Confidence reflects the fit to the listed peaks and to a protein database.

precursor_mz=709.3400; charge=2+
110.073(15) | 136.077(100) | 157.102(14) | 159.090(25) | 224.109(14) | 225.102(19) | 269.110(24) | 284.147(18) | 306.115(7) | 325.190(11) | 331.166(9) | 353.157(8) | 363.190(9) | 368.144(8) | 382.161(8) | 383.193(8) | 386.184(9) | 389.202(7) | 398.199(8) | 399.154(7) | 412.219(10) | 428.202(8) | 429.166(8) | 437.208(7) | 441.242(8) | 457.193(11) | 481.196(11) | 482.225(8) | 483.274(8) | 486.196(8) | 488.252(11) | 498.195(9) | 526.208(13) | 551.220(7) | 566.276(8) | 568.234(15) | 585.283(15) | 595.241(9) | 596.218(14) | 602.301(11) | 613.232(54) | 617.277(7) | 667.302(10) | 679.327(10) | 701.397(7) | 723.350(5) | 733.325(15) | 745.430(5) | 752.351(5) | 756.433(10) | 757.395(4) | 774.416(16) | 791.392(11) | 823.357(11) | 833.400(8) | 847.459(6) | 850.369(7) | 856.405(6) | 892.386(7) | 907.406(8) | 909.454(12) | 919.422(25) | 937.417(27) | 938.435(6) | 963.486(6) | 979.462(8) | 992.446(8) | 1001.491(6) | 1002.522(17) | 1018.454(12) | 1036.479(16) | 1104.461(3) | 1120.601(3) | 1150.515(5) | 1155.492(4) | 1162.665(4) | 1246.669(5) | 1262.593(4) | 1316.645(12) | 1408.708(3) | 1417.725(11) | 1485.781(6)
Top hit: WSDHSPLNVIYS
P(correct): 0.99
Monoisotopic mass: 1416.6674 Da
Error: -1.4 ppm
Bonds covered: 6 of 11
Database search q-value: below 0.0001
Source protein: Exonuclease III (Cgl0671, Q8NSK0)
Organism: Corynebacterium glutamicum
Measured neutral mass: 1416.665 Da
Annotated peaks: y2 (269.110), b4 (526.208), b5 (613.232), b7 (823.357), b8 (937.417), b9 (1036.479), b8-H2O (919.422), b9-H2O (1018.454), b10-H2O^2 (566.276), internal SPLN (412.219), imm H (110.073), imm Y (136.077), imm W (159.090)

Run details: The sample originates from Corynebacterium glutamicum ATCC 13032. Experimental condition: strain: ATCC 13032; genotype: wild type; material: cells; medium: glucose minimal medium; time: late exponential phase; treatment: regular iron; dose: 36 µM iron. Proteins were subjected to digestion with trypsin. Source instrument: TripleTOF 6600.